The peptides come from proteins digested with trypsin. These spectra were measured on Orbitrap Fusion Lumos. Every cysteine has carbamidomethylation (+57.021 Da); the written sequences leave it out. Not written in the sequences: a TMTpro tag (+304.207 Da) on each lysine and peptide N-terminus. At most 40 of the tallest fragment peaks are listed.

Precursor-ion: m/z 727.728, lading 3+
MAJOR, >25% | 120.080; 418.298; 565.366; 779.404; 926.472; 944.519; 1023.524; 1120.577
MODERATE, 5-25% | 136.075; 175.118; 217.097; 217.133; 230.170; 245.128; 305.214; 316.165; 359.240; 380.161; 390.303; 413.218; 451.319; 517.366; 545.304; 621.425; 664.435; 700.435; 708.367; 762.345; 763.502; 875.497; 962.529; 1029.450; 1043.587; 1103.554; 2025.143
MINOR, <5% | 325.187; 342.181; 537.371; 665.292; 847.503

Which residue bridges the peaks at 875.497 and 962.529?
Gap: 87.032 | Match: serine (S) | Residue mass: 87.032

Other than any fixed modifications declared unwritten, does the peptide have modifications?
No, none to report.

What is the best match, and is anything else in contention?
IFYFSVPPFAYADIAR [99%]

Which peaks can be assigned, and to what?
175.118,y(1)
359.240,y(3)
545.304,y(5)
708.367,y(6)
779.404,y(7)
926.472,y(8)
1023.524,y(9)
1120.577,y(10)
418.298,b(1)
565.366,b(2)
875.497,b(4)
962.529,b(5)
1103.554,y(10)-NH3
944.519,b(5)-H2O
1043.587,b(6)-H2O
390.303,a(1)
537.371,a(2)
700.435,a(3)
847.503,a(4)
217.133,PF-CO internal
245.128,PF internal
316.165,PFA internal
342.181,PPF internal
413.218,PPFA internal
665.292,PFAYAD internal
120.080,imm(F)
136.075,imm(Y)
305.214,cleaved tag